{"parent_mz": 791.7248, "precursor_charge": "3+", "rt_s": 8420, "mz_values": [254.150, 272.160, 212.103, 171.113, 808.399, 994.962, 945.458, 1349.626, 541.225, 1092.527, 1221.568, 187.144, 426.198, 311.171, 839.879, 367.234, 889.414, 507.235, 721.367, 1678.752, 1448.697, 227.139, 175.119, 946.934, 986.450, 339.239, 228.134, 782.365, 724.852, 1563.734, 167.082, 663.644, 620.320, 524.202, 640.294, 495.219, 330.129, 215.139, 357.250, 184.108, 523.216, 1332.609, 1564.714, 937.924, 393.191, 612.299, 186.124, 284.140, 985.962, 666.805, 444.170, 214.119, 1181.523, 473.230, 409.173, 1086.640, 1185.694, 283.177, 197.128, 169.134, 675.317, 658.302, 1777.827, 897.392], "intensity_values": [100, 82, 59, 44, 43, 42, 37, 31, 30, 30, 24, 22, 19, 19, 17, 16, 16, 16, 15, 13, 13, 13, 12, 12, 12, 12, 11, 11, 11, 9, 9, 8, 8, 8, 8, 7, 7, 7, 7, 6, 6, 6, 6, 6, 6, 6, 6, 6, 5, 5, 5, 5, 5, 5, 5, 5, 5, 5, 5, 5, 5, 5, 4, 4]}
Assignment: GITLPNVDDVQEFHSTINSMR (prob. 99%)
Calculated monoisotopic mass: 2372.1431 Da | Explained intensity: 86% | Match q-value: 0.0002 | Protein: Myosin-11 (nmy-1, Q20641) | Residues: 321-341 | Measured neutral mass: 2372.153 Da
Explained peaks: 171.113 [b2+] | 175.119 [y1+] | 184.108 [int. PN-CO] | 186.124 [int. NV-CO] | 187.144 [int. IT-CO] | 197.128 [int. IT-H2O] | 212.103 [int. PN] | 214.119 [int. NV] | 215.139 [int. IT] | 228.134 [int. VQ] | 254.150 [b3-H2O+] | 272.160 [b3+] | 311.171 [int. PNV] | 330.129 [int. VDD] | 367.234 [b4-H2O+] | 393.191 [y3+] | 426.198 [int. PNVD] | 444.170 [int. NVDD] | 473.230 [y8++] | 507.235 [y4+] | 541.225 [int. PNVDD] | 620.320 [y5+] | 640.294 [int. PNVDDV] | 666.805 [y11-NH3++] | 675.317 [y11++] | 721.367 [y6+] | 724.852 [y12++] | 782.365 [y13++] | 808.399 [y7+] | 839.879 [y14++] | 889.414 [y15++] | 937.924 [y16-NH3++] | 945.458 [y8+] | 985.962 [y17-H2O++] | 986.450 [y17-NH3++] | 994.962 [y17++] | 1092.527 [y9+] | 1221.568 [y10+] | 1332.609 [y11-NH3+] | 1349.626 [y11+] | 1448.697 [y12+] | 1563.734 [y13+] | 1678.752 [y14+] | 1777.827 [y15+]

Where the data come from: The study covers Caenorhabditis elegans and Homo sapiens. Proteins were cut into peptides with trypsin. Mass spectrometer: Q Exactive HF. Fragmentation method: HCD.